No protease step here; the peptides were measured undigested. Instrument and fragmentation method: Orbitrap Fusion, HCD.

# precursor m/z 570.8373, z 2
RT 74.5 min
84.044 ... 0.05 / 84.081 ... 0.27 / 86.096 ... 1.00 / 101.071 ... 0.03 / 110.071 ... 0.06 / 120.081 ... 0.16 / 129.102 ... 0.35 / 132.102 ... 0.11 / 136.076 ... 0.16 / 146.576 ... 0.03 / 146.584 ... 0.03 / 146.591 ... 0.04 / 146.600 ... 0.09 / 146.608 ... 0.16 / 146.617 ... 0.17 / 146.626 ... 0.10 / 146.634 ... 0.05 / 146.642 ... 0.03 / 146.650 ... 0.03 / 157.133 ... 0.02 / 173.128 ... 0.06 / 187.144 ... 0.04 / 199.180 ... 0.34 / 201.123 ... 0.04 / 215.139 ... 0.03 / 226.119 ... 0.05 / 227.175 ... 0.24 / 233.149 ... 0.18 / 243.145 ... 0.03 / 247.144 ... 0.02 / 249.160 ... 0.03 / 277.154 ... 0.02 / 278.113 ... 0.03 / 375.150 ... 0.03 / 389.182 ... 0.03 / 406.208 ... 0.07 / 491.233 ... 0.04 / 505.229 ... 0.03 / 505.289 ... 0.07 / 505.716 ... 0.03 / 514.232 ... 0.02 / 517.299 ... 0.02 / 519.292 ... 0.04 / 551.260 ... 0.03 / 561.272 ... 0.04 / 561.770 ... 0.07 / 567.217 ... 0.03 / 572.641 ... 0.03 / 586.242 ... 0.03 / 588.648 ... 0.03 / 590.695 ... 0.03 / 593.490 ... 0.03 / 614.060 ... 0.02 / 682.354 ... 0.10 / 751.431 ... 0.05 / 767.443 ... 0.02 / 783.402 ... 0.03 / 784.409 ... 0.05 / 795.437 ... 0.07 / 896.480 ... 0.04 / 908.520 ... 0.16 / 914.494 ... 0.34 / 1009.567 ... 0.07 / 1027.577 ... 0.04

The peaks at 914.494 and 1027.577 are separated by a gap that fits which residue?
Observed 113.083, residue mass 113.084, matched to leucine or isoleucine (L/I).

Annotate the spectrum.
132.10 y1
233.15 y2
751.43 y6
914.49 y7
1027.58 y8
227.18 b2
795.44 b6
908.52 b7
1009.57 b8
505.29 b8++
215.14 y2-H2O
896.48 y7-H2O
199.18 a2
767.44 a6
243.15 internal NK
249.16 internal LY-CO
277.15 internal LY
278.11 internal YN
406.21 internal YNK
519.29 internal LYNK
84.08 K-NH3 immonium
86.10 L/I immonium
136.08 Y immonium

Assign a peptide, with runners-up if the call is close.
1. ILYNKYITL, high, 99%

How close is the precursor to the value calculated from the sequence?
Theoretical m/z 570.8368; mass error +0.9 ppm.